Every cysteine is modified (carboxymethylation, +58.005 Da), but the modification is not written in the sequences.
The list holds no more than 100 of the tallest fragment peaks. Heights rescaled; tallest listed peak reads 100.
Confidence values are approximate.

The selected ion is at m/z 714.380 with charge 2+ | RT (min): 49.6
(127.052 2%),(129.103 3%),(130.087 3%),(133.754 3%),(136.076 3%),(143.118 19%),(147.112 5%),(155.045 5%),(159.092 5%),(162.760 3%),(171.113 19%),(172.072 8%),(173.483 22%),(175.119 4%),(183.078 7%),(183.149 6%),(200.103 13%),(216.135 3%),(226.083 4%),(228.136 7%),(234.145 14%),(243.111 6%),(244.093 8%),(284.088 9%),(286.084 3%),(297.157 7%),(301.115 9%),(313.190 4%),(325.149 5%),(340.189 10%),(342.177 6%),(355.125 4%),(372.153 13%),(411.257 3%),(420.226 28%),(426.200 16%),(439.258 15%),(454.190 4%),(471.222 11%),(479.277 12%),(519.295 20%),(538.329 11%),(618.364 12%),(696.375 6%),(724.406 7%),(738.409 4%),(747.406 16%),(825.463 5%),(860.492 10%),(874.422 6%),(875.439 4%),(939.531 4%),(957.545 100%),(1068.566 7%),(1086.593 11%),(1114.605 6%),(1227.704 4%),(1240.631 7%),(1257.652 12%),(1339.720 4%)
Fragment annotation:
- 147.112: y1
- 234.145: y2
- 420.226: y3
- 519.295: y4
- 618.364: y5
- 747.406: y6
- 860.492: y7
- 957.545: y8
- 479.277: y8(2+)
- 1086.593: y9
- 1257.652: y11
- 171.113: b2
- 228.136: b3
- 342.177: b4
- 471.222: b5
- 129.103: y1-H2O
- 130.087: y1-NH3
- 216.135: y2-H2O
- 939.531: y8-H2O
- 1240.631: y11-NH3
- 325.149: b4-NH3
- 143.118: a2
- 172.072: int(GN)
- 226.083: int(NE-H2O)
- 243.111: int(AGN)
- 244.093: int(NE)
- 301.115: int(GNE)
- 340.189: int(EPI)
- 372.153: int(AGNE)
- 439.258: int(PIEV)
- 538.329: int(PIEVV)
- 724.406: int(PIEVVW)
- 159.092: W immonium
Likeliest peptide: VAGNEPIEVVWSK - 0.99
Modified residues: none
Matched intensity: 72%
From protein: Twitchin (MEDL_6078, A0A8S3Q6B2)
Species: Mytilus edulis
Observed mass: 1426.745 Da

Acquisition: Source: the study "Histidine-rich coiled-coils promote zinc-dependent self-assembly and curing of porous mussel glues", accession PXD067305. The sample was sourced from Mytilus edulis. Enzyme: trypsin. Instrument = Orbitrap Fusion.